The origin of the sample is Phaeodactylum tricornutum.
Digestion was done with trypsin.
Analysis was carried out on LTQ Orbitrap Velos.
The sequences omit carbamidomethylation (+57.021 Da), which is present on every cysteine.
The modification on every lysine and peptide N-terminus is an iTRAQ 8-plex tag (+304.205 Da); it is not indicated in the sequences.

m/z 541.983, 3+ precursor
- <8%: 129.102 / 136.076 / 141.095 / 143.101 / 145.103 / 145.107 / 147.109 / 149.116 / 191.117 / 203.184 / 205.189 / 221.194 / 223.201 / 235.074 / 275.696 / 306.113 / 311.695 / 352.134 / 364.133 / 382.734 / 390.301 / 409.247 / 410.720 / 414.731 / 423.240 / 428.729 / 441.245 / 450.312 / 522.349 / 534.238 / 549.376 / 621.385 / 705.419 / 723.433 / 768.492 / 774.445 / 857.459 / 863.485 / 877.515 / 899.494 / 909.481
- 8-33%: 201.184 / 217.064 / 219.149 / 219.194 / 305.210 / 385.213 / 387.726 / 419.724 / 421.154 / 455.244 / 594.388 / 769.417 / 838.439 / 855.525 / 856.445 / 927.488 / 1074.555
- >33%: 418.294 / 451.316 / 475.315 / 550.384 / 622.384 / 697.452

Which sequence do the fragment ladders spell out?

The precursor appears at m/z 541.983 with charge 3+; its neutral mass is 1622.927 Da.

y series, reading in from the C-terminus, initial value water plus a proton (19.018):
y1 451.316: +432.298 = K(+304.21)
y2 550.384: +99.068 = V
y3 697.452: +147.068 = F
y4 768.492: +71.040 = A
y5 855.525: +87.033 = S
From the final y ion to the whole peptide (MH+): 768.41 = an unassigned stretch

The b series is read from the N-terminus and starts from a proton (1.007):
b1 418.294: +417.287 = L/I with the terminal +304.21
b2 475.315: +57.021 = G
b3 622.384: +147.069 = F
b4 769.417: +147.033 = M(+15.99)
b5 856.445: +87.028 = S
b6 927.488: +71.043 = A
b7 1074.555: +147.067 = F
Gap between the last b ion and the whole peptide (MH+, less water): 531.37 = a gap that fits K(+304.21) + V (order open)

Matched to LGFM[Oxidation]SAFVK, 1622.932 Da calc. Telling L from I takes more than these masses.

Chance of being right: 0.99
Explained peaks: 451.316 y1 | 550.384 y2 | 275.696 y2^2+ | 697.452 y3 | 768.492 y4 | 855.525 y5 | 418.294 b1 | 475.315 b2 | 622.384 b3 | 769.417 b4 | 856.445 b5 | 927.488 b6 | 1074.555 b7 | 705.419 b4-CH4SO | 838.439 b5-H2O | 863.485 b6-CH4SO | 909.481 b6-H2O | 390.301 a1 | 594.388 a3 | 899.494 a6 | 217.064 int(M[Oxidation]S-H2O) | 235.074 int(M[Oxidation]S) | 306.113 int(M[Oxidation]SA) | 352.134 int(GFM[Oxidation]) | 305.210 whole tag